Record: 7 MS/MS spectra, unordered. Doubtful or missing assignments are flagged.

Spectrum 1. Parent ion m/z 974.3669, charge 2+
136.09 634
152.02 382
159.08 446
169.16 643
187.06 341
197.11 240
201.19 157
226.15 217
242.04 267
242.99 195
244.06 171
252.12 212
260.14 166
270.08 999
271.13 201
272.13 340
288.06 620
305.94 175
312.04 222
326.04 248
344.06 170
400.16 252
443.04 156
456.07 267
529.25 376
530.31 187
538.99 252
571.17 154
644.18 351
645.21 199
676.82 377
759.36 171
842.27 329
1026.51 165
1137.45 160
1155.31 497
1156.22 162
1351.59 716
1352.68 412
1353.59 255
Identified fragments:
272.13	y2 +PR
400.16	y4 +GA
529.25	y5 +E
644.18	y6 +D
759.36	y7 +D
1351.59	y11
187.06	b2 +DA
288.06	b3 +T
842.27	y8-H3PO4
270.08	b3-H2O
159.08	a2
260.14	a3
1352.68	y11 iso1
Peptide call: DATIPVES[Phospho]DT[Phospho]DDEGAPR
Confidence: 98%
PTMs: phosphorylation on S8 and phosphorylation on T10
Chemical formula: C72H116N20O39P2
Monoisotopic mass: 1946.7184 Da
Precursor error: +0.4 ppm

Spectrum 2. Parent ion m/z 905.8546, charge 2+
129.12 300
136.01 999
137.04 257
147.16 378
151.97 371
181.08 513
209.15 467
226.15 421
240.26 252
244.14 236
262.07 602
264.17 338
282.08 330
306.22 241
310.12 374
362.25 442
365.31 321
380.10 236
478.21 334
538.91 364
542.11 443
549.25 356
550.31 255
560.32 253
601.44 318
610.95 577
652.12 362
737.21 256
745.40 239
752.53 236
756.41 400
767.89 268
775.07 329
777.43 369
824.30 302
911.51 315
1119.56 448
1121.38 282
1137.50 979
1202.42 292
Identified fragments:
147.16	y1 +K
262.07	y2 +D
549.25	y5 +GTE
737.21	y7 +ST
824.30	y8 +S
911.51	y9 +S
1137.50	y11 +PE
129.12	y1-H2O
244.14	y2-H2O
560.32	y11-H2O++
610.95	y12-H3PO4++
Peptide call: LT[Phospho]PTT[Phospho]PESSSTGTEDK
Confidence: 75%
Alternatives: LTPT[Phospho]T[Phospho]PESSSTGTEDK 10%; LT[Phospho]PT[Phospho]TPESSSTGTEDK 10%

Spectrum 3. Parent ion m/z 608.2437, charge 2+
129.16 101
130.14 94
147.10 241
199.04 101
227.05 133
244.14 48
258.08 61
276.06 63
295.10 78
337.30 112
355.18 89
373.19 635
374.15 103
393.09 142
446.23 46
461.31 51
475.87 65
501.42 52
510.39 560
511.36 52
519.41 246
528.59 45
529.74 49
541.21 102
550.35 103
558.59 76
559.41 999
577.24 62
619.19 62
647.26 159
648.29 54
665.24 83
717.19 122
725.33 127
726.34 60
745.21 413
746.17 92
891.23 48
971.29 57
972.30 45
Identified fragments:
147.10	y1 +K
276.06	y2 +E
373.19	y3 +P
541.21	y5 +PA
244.14	b2 +SR
129.16	y1-H2O
258.08	y2-H2O
227.05	b2-NH3
393.09	b3-H2O
577.24	b5-H3PO4
745.21	b7-H3PO4
971.29	b9-H3PO4
559.41	precursor-H3PO4++
374.15	y3 iso1
746.17	b7-H3PO4 iso1
Peptide call: SRS[Phospho]PS[Phospho]PAPEK
Confidence: 55%
Alternatives: S[Phospho]RS[Phospho]PSPAPEK 45%

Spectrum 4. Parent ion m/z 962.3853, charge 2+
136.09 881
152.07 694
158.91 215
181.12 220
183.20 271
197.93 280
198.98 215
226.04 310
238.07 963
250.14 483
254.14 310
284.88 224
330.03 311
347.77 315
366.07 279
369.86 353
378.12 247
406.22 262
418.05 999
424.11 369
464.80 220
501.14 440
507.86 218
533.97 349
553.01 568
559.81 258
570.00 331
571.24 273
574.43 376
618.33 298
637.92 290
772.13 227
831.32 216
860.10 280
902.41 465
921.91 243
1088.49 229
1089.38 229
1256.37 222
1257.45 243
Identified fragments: no ion series assigned
Peptide call: none found

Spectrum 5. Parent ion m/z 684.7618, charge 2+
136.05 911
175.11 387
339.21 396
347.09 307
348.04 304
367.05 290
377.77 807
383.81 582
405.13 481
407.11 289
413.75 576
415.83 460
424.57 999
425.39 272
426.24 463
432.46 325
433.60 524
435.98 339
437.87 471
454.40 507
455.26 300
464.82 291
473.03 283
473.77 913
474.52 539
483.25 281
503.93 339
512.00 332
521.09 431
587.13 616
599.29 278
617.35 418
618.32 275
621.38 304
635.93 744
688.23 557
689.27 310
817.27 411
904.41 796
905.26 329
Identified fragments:
175.11	y1 +R
347.09	y3 +GD
367.05	b4
454.40	b5 +S
473.03	y5-H3PO4
617.35	y7-H3PO4
688.23	y8-H3PO4
817.27	y9-H3PO4
904.41	y10-H3PO4
635.93	precursor-H3PO4++
689.27	y8-H3PO4 iso1
905.26	y10-H3PO4 iso1
Peptide call: ATGHSEAGSGS[Phospho]GDR
Confidence: 75%
Alternatives: ATGHSEAGS[Phospho]GSGDR 25%

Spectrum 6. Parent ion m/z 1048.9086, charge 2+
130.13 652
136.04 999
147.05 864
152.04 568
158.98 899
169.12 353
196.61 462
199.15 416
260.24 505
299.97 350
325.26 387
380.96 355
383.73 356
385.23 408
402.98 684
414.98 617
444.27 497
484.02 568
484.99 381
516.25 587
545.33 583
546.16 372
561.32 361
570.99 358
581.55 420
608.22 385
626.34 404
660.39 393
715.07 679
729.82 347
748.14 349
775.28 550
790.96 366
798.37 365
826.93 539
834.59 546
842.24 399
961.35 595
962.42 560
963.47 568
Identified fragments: no ion series assigned
Peptide call: no confident match

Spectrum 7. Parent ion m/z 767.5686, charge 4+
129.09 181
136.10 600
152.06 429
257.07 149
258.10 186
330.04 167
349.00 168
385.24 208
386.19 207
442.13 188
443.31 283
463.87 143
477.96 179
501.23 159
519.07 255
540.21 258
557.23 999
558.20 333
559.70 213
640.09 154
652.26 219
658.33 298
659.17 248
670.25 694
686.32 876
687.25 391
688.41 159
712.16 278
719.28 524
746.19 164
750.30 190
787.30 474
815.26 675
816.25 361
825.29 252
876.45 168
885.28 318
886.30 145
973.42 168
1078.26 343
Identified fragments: no ion series assigned
Peptide call: no peptide assigned

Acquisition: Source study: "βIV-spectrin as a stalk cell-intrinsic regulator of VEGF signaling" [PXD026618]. Biological source: Mus musculus. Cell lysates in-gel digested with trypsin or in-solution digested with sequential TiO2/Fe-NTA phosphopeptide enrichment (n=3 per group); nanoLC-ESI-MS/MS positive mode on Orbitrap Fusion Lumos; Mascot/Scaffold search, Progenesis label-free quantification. Instrument for these spectra: Orbitrap Fusion Lumos. Low-resolution MS/MS; allow 0.5 m/z on fragment masses.